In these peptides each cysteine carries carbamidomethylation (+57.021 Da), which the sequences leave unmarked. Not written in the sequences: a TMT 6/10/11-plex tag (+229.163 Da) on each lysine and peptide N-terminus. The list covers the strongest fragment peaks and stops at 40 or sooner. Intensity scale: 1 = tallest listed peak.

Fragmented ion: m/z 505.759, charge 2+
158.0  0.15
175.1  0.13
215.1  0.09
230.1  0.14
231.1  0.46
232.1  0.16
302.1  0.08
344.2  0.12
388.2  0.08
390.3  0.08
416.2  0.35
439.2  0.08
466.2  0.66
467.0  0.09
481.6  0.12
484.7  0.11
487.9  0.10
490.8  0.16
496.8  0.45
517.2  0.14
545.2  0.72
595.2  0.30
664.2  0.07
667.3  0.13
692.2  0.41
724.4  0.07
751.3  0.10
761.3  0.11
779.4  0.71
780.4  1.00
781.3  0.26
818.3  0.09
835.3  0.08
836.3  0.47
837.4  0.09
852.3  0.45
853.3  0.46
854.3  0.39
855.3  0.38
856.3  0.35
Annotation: 545.2 b3, 779.4 b5, 466.2 y4, 836.3 b6, 496.8 parent-H2O(2+), 692.2 b4, 416.2 b2, 595.2 y5, 232.1 y2, 158.0 y1-NH3, 517.2 a3, 175.1 y1, 761.3 b5-H2O, 751.3 a5, 837.4 b6+i, 818.3 b6-H2O, 467.0 y4+i, 215.1 y2-NH3, 388.2 a2, 302.1 y3-NH3, 664.2 a4, 724.4 y6
Suggested sequence: GEEFSGR (confidence 0.99)
Mods: only the fixed ones
Theoretical neutral mass: 1009.5032 Da
Share of listed intensity explained: 53%
Bond coverage: 6 of 6
Observed mass: 1009.503 Da
Order not fixed by the main ion series: none

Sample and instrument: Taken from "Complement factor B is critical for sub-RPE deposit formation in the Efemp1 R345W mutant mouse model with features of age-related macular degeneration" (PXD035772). Source organism: Mus musculus. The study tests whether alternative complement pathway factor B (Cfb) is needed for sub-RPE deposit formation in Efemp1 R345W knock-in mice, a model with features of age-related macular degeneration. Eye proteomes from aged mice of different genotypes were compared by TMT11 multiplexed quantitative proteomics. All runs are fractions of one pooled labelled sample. The digest was prepared with trypsin. Fragmentation: CID; instrument: Orbitrap Fusion Lumos. Fragment m/z values are accurate only to about 0.5.